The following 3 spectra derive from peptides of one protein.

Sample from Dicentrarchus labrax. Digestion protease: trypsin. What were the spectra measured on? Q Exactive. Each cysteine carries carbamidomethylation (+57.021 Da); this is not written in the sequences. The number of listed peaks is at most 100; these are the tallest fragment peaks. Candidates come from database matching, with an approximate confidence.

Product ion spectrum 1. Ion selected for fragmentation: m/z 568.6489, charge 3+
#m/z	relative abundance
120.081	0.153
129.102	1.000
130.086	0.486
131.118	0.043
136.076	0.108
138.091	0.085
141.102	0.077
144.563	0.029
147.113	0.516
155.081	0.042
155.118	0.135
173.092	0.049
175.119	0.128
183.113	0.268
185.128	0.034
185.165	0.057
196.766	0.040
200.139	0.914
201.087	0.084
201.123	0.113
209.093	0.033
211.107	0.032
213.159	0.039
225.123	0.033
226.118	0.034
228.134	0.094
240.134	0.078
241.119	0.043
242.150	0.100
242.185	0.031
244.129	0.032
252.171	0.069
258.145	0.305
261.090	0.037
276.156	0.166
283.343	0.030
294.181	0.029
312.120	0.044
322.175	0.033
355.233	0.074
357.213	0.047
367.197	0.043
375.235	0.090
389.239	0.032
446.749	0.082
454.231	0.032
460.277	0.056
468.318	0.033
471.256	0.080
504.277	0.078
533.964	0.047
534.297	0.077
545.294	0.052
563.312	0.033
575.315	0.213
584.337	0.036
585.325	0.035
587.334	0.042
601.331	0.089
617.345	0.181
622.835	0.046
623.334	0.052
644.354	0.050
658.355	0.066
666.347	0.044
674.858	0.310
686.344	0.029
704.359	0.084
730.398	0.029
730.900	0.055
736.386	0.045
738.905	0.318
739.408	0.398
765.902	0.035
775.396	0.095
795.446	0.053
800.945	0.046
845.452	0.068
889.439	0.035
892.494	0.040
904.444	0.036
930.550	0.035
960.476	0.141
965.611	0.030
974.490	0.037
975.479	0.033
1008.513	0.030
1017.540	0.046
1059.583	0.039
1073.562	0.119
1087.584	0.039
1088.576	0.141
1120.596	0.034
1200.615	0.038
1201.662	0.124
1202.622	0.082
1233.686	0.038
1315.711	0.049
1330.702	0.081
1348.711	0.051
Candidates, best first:
* NLKDLLDRFEALEK [0.99]
Peak identities: 120.081 -> immonium F, 129.102 -> y_1-H2O, 130.086 -> y_1-NH3, 147.113 -> y_1, 173.092 -> internal EA-CO, 185.128 -> internal AL, 200.139 -> a_2, 201.087 -> internal EA, 211.107 -> b_2-NH3, 228.134 -> b_2, 242.185 -> internal LK, 244.129 -> internal KD, 258.145 -> y_2-H2O, 276.156 -> y_2, 357.213 -> internal LKD, 389.239 -> y_3, 446.749 -> y_7^2, 454.231 -> b_4-NH3, 460.277 -> y_4, 471.256 -> b_4, 584.337 -> b_5, 617.345 -> y_10^2, 622.835 -> b_10^2, 623.334 -> b_10^2 isotope, 658.355 -> b_11^2, 666.347 -> y_11-NH3^2, 674.858 -> y_11^2, 730.398 -> y_12-NH3^2, 736.386 -> y_6, 738.905 -> y_12^2, 739.408 -> y_12^2 isotope, 795.446 -> y_13^2, 892.494 -> y_7, 1120.596 -> y_9, 1233.686 -> y_10, 1315.711 -> b_11, 1330.702 -> y_11-H2O, 1348.711 -> y_11

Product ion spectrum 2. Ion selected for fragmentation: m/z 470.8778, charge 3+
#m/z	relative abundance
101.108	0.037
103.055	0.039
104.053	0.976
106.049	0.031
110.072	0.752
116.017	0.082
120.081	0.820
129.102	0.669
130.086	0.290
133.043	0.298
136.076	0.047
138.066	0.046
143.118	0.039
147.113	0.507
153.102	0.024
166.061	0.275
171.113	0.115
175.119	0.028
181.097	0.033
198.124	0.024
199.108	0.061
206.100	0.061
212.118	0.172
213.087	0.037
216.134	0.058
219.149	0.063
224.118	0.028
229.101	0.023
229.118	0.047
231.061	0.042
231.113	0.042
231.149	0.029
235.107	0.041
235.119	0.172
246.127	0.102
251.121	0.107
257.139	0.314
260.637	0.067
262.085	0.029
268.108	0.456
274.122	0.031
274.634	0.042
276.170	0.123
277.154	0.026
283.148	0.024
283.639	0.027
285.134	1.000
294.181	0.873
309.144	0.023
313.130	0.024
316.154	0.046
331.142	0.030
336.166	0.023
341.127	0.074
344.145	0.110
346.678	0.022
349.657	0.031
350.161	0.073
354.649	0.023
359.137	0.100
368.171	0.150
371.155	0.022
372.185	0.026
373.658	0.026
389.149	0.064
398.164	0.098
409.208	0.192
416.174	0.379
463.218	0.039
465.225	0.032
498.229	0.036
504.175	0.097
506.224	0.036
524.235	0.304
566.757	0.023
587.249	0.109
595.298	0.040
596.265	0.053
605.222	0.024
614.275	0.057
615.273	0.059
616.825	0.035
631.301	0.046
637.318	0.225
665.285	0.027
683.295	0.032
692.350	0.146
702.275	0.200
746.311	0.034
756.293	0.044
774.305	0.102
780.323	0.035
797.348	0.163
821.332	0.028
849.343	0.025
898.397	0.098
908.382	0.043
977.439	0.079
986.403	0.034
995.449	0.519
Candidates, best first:
* MFHPTCLDDFK [0.99]
Peak identities: 101.108 -> immonium K, 104.053 -> immonium M, 110.072 -> immonium H, 120.081 -> immonium F, 129.102 -> y_1-H2O, 130.086 -> y_1-NH3, 133.043 -> immonium C(cam), 147.113 -> y_1, 171.113 -> internal PT-CO, 181.097 -> internal PT-H2O, 199.108 -> internal PT, 229.118 -> internal LD, 231.061 -> internal DD, 235.119 -> internal HP, 246.127 -> internal CL-CO, 251.121 -> a_2, 257.139 -> internal FH-CO, 262.085 -> internal TC, 274.122 -> internal CL, 276.170 -> y_2-H2O, 277.154 -> y_2-NH3, 285.134 -> internal FH, 294.181 -> y_2, 336.166 -> internal HPT, 341.127 -> internal PTC-H2O, 344.145 -> internal LDD, 359.137 -> internal PTC, 389.149 -> internal CLD, 398.164 -> b_3-H2O, 409.208 -> y_3, 416.174 -> b_3, 498.229 -> y_8^2, 504.175 -> internal CLDD, 506.224 -> y_4-H2O, 524.235 -> y_4, 566.757 -> y_9^2, 587.249 -> internal PTCLD, 596.265 -> b_5-H2O, 614.275 -> b_5, 637.318 -> y_5, 702.275 -> internal PTCLDD, 746.311 -> a_6, 756.293 -> b_6-H2O, 774.305 -> b_6, 780.323 -> y_6-NH3, 797.348 -> y_6, 898.397 -> y_7, 977.439 -> y_8-H2O, 995.449 -> y_8

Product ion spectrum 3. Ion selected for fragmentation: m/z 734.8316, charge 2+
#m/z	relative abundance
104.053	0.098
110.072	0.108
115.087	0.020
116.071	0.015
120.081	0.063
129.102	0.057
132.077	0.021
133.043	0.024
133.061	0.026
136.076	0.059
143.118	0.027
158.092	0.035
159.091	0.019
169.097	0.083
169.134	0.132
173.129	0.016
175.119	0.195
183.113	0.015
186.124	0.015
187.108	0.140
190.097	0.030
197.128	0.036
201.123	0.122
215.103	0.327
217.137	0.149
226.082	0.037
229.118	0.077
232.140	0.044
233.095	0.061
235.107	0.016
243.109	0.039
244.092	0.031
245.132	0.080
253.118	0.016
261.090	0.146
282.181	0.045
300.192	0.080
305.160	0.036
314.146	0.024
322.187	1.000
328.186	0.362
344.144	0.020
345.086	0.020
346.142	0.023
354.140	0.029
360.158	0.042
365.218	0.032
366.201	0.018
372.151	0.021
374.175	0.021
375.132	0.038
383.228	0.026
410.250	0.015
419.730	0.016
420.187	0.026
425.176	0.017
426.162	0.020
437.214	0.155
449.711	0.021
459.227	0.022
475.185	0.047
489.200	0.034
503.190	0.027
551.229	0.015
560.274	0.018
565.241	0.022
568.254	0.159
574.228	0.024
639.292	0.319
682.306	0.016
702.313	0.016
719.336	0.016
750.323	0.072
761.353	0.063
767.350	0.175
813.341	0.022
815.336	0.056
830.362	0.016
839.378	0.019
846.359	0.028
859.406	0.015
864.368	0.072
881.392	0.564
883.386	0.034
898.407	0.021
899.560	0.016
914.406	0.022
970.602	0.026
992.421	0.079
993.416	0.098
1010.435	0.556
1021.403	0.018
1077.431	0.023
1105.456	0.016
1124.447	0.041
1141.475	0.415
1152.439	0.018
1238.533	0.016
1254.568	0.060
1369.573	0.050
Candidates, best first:
* VDIMENQAMDFR [0.99]
Peak identities: 104.053 -> immonium M, 120.081 -> immonium F, 158.092 -> y_1-NH3, 175.119 -> y_1, 187.108 -> a_2, 201.123 -> internal DI-CO, 215.103 -> b_2, 217.137 -> internal IM-CO, 226.082 -> internal EN-H2O, 229.118 -> internal DI, 233.095 -> internal ME-CO, 243.109 -> internal NQ, 244.092 -> internal EN, 245.132 -> internal IM, 261.090 -> internal ME, 300.192 -> a_3, 305.160 -> y_2-NH3, 314.146 -> internal NQA, 322.187 -> y_2, 328.186 -> b_3, 354.140 -> internal ENQ-H2O, 360.158 -> internal DIM, 372.151 -> internal ENQ, 374.175 -> internal IME, 375.132 -> internal MEN, 420.187 -> y_3-NH3, 437.214 -> y_3, 459.227 -> b_4, 489.200 -> internal DIME, 503.190 -> internal MENQ, 551.229 -> y_4-NH3, 568.254 -> y_4, 639.292 -> y_5, 702.313 -> b_6, 750.323 -> y_6-NH3, 767.350 -> y_6, 813.341 -> b_7-NH3, 864.368 -> y_7-NH3, 881.392 -> y_7, 992.421 -> y_8-H2O, 993.416 -> y_8-NH3, 1010.435 -> y_8, 1124.447 -> y_9-NH3, 1141.475 -> y_9, 1254.568 -> y_10

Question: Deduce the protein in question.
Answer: glutathione transferase (A0A8C4HZ74).

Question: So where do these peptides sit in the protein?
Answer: VDIMENQAMDFR (86-97), MFHPTCLDDFK (157-167), NLKDLLDRFEALEK (168-181).

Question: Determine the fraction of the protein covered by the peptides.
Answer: 18% of the protein: 37 of 208 residues.